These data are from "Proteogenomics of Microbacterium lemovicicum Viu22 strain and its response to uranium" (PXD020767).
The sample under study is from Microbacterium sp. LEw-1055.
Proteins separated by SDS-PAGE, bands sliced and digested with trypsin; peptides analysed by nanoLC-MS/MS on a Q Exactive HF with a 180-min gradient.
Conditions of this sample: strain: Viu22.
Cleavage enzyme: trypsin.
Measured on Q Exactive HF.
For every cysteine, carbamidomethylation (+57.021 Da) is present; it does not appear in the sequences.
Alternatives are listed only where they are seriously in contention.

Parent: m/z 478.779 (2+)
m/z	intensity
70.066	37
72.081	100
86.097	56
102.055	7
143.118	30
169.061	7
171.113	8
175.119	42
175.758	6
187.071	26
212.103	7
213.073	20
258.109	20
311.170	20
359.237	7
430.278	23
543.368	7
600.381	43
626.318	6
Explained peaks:
175.119 y1
359.237 y3
430.278 y4
543.368 y5
600.381 y6
187.071 b2
258.109 b3
169.061 b2-H2O
102.055 a1
143.118 internal AV-CO
171.113 internal AV
72.081 imm V
86.097 imm L/I
Top hit: EGAVGLAALR
Assignment confidence: almost certain
Could also be: none found
Chemical formula: C41H73N13O13
Share of listed intensity explained: 80%
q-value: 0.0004